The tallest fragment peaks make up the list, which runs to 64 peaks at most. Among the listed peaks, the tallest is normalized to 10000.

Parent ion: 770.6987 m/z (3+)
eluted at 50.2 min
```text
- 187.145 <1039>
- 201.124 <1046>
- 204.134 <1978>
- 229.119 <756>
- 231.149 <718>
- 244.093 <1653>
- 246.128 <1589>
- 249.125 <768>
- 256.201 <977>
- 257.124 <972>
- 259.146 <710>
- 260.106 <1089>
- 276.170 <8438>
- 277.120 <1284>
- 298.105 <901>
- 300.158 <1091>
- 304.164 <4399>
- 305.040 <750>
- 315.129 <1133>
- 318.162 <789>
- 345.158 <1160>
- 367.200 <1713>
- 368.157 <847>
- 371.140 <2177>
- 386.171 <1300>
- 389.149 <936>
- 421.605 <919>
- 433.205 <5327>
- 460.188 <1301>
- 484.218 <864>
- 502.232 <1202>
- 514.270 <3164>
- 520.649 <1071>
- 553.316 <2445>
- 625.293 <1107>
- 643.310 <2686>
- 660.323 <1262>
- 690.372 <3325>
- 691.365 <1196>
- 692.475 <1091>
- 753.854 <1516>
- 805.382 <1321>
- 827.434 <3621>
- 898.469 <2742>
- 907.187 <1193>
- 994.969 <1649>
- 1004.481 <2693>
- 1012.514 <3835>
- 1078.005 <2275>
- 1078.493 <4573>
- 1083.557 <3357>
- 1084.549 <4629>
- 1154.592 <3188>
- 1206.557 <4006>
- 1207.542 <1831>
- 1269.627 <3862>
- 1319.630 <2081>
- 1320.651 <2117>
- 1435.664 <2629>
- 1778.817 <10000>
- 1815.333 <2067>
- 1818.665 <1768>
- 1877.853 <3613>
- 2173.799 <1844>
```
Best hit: (cam)-VFEVC(cam)LADLQGSEDHSYRK
Certainty: 0.70
Runners-up: -
Peak identities: 553.316 y4 | 690.372 y5 | 1078.493 y9 | 1206.557 y10 | 1319.630 y11 | 660.323 y11^2+ | 1778.817 y15 | 1877.853 y16 | 304.164 b2 | 433.205 b3 | 805.382 b6 | 502.232 y8-H2O^2+ | 994.969 y17-H2O^2+ | 514.270 b4-H2O | 276.170 a2 | 201.124 int. EV-CO | 229.119 int. EV | 249.125 int. FE-CO | 260.106 int. VC(cam) | 277.120 int. FE | 300.158 int. LAD | 345.158 int. C(cam)LA | 371.140 int. EVC(cam)-H2O | 389.149 int. EVC(cam) | 460.188 int. C(cam)LAD

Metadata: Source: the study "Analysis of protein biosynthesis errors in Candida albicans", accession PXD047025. Species: Candida albicans. The study develops mass spectrometry and bioinformatics pipelines to detect low-level amino acid misincorporation across the Candida albicans proteome. It compares a wild-type strain with an engineered strain that misincorporates leucine at high levels at CUG codons. Each lysate was split into 8 gel fractions, and the fractions were reinjected using exclusion lists. Recorded for this sample: strain: T0; genotype: wild type; material: cells; medium: YPD; time: exponential phase (OD 1.0-1.5). Proteins were subjected to digestion with trypsin. The measurements were made on Q Exactive.